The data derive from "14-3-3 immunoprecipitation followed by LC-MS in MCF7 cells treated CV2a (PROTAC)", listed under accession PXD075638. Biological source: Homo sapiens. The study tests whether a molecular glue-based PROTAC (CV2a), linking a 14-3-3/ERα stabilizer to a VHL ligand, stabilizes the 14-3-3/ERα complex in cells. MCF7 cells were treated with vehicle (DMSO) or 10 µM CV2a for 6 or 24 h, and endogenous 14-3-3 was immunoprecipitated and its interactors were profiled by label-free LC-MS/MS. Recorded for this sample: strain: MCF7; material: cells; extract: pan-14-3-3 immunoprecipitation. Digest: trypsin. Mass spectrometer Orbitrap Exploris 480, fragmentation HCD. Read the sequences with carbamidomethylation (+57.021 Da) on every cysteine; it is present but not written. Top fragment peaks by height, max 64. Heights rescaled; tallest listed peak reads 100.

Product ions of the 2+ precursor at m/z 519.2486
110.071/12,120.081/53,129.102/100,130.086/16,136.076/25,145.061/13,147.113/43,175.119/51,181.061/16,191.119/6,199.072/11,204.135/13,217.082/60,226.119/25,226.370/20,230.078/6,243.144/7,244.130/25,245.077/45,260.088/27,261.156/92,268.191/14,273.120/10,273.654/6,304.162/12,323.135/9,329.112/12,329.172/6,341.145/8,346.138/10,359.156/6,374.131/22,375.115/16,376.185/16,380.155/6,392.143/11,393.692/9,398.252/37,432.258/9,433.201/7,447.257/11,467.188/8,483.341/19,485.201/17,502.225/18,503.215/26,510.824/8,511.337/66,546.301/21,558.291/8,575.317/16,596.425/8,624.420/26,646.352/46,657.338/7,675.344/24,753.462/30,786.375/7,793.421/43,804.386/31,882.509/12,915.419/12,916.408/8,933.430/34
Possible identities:
1. DEFAQNSVK (almost certain, 99%)
Formula: C44H68N12O17
Theoretical neutral mass: 1036.4825 Da
Precursor mass error: +0.1 ppm
Matched intensity: 34%
Cleavages seen: 5 of 8
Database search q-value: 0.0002
Measured neutral mass: 1036.483 Da
Interpreted peaks: 120.081 (immonium F), 129.102 (y1-18), 130.086 (y1-17), 147.113 (y1), 217.082 (a2), 245.077 (b2), 374.131 (b3-18), 392.143 (b3), 447.257 (y4), 558.291 (y5-17), 575.317 (y5), 646.352 (y6), 793.421 (y7)
Likely also present: RLQLLEEENKER (3+), giving 175.119 (y1), 304.162 (y2), 398.252 (b3), 432.258 (y3), 511.337 (b4), 546.301 (y4), 624.420 (b5), 675.344 (y5), 753.462 (b6), 804.386 (y6), 882.509 (b7), 933.430 (y7)